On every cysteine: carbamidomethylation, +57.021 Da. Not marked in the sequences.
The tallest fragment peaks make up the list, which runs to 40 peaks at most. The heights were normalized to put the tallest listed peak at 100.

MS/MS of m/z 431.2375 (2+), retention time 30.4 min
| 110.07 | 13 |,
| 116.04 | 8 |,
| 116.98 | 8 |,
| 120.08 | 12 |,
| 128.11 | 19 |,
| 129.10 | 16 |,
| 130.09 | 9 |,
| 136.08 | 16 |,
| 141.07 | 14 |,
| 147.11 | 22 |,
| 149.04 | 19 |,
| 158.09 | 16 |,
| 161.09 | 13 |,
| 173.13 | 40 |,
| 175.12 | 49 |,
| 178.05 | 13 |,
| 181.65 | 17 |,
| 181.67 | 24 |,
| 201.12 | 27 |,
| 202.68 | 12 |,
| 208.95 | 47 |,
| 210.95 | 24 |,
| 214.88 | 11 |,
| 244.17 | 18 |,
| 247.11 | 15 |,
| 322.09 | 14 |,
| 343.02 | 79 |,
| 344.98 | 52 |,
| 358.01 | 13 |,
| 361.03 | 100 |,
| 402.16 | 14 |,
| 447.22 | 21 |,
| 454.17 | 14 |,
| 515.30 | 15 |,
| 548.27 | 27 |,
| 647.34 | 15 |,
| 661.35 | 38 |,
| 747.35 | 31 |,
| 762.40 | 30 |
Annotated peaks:
173.13 a2
661.35 y6
762.40 y7
201.12 b2
548.27 y5
147.11 y1
447.22 y4
129.10 y1-H2O
130.09 y1-NH3
Proposed sequence: VTLTNADK [very high, 99%]
Theoretical neutral mass: 860.4603 Da
Precursor error: +0.1 ppm
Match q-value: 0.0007
Protein match: Multifunctional non-homologous end joining DNA repair protein LigD (ligD, P9WNV3)
Protein positions: 9-16
Protein's organism: Mycobacterium tuberculosis
Neutral mass: 860.460 Da

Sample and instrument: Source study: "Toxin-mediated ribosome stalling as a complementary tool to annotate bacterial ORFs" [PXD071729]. Species sampled: Mycobacterium tuberculosis H37Rv. The sample was digested using trypsin. Instrument = Orbitrap Eclipse.